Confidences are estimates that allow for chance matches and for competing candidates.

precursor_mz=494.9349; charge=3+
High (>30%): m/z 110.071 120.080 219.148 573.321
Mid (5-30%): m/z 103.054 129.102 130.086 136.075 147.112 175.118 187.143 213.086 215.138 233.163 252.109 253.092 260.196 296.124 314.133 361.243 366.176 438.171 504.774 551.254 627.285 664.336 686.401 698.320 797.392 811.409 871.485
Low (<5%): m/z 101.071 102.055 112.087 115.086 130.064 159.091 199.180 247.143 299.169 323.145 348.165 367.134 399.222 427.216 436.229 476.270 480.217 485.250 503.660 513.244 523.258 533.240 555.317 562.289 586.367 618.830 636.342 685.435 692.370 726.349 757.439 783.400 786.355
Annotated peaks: 110.071 Imm-H, 120.080 Imm-F, 129.102 y(1)-H2O, 130.086 y(1)-NH3, 147.112 y(1), 187.143 int(TL-CO), 213.086 int(PD), 215.138 int(TL), 219.148 a(2), 247.143 b(2), 252.109 int(HN), 253.092 int(DH), 260.196 y(2), 296.124 int(PDT-H2O), 299.169 int(NAL), 314.133 int(PDT), 323.145 int(HNA), 361.243 y(3), 366.176 int(LDH), 367.134 int(DHN), 427.216 int(LPDT), 436.229 int(HNAL), 438.171 int(DHNA), 476.270 y(4), 480.217 int(LDHN), 504.774 y(9)^2+, 513.244 int(FLDH), 555.317 y(5)-H2O, 562.289 y(10)^2+, 573.321 y(5), 618.830 y(11)^2+, 686.401 y(6), 692.370 y(12)^2+, 726.349 b(6), 757.439 y(7), 797.392 b(7), 871.485 y(8)
Candidate: VFLDHNALPDTLK
P(correct): 0.99
Modifications: none | Molecular formula: C68H107N17O20 | Calculated mass: 1481.7878 Da | Precursor mass error: -3.3 ppm | Intensity explained: 78% | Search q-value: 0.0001 | Measured neutral mass: 1481.783 Da

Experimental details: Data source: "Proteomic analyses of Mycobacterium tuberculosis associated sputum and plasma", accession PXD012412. The study covers Mycobacterium tuberculosis and Homo sapiens. Recorded for this sample: extract: FASP tryptic digest. The digest was prepared with trypsin. Instrument used: Q Exactive. Fragmentation used: HCD.